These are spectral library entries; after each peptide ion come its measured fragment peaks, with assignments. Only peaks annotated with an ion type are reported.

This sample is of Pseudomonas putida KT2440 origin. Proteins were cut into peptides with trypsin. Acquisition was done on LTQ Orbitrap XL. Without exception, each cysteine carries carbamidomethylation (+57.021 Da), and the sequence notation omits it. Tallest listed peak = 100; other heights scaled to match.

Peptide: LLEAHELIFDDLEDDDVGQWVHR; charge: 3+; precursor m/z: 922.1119
(199.1796, 27) (a2), (227.1752, 19) (b2), (312.1775, 52) (y2), (378.1271, 12) (int. FDD), (411.2473, 21) (y3)
(441.2423, 16) (y7 2+), (597.3252, 28) (y4), (648.8248, 16) (b11 2+), (693.3613, 29) (b6), (782.4062, 100) (y6)
(806.4409, 43) (b7), (881.4719, 20) (y7), (919.5240, 62) (b8), (996.5022, 12) (y8), (1111.5275, 26) (y9)
(1226.5520, 49) (y10), (1296.6439, 47) (b11), (1355.5907, 30) (y11)
Posterior probability: 99%

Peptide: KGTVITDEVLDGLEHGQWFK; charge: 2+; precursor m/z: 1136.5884
(480.2628, 9) (y3), (499.3223, 33) (b5), (665.3428, 33) (y5), (715.3920, 72) (b7), (802.4026, 24) (y6)
(896.9611, 9) (b17 2+), (943.5090, 21) (b9), (989.9878, 9) (b18 2+), (1063.5222, 32) (b19 2+), (1101.5475, 100) (y9)
(1127.5731, 100) (precursor-H2O 2+), (1171.6147, 78) (b11), (1216.5762, 22) (y10), (1329.6598, 39) (y11), (1557.7463, 19) (y13)
(1773.8300, 64) (y15), (1886.9161, 9) (y16)
Posterior probability: 99%